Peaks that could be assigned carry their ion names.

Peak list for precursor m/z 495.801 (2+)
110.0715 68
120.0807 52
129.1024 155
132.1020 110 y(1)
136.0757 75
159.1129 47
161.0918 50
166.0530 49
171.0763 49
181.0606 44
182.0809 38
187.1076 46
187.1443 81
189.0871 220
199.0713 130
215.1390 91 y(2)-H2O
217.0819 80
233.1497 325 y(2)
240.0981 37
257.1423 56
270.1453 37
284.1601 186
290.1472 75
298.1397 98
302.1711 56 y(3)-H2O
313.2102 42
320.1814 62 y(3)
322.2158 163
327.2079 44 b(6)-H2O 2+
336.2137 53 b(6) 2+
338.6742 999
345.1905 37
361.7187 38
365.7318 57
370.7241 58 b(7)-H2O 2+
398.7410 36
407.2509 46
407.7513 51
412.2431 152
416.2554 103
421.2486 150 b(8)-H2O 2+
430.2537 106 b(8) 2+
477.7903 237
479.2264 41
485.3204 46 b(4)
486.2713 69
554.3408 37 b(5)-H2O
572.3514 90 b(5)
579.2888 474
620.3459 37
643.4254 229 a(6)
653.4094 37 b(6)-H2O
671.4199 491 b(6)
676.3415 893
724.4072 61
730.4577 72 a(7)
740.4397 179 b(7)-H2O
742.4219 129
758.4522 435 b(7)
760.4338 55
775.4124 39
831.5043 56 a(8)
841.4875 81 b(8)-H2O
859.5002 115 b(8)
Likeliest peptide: RKVTSVSTL
Posterior probability: 98%
Mods: none
Chemical formula: C42H79N13O14
Calculated monoisotopic mass: 989.5869 Da
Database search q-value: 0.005
Source protein: Heat shock factor protein 1 (HSF1, Q00613)
Neutral mass: 989.587 Da
Residues whose order the peaks leave open: R1-T4

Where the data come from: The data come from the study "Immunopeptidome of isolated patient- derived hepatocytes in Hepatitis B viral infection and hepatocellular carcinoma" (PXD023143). Sample source (organism): Homo sapiens. Recorded for this sample: extract: HLA-I bound peptides (immunoprecipitation). Data were acquired on peptides that had not been treated with a protease. The mass spectrometer used was Orbitrap Fusion Lumos, with HCD as the fragmentation method.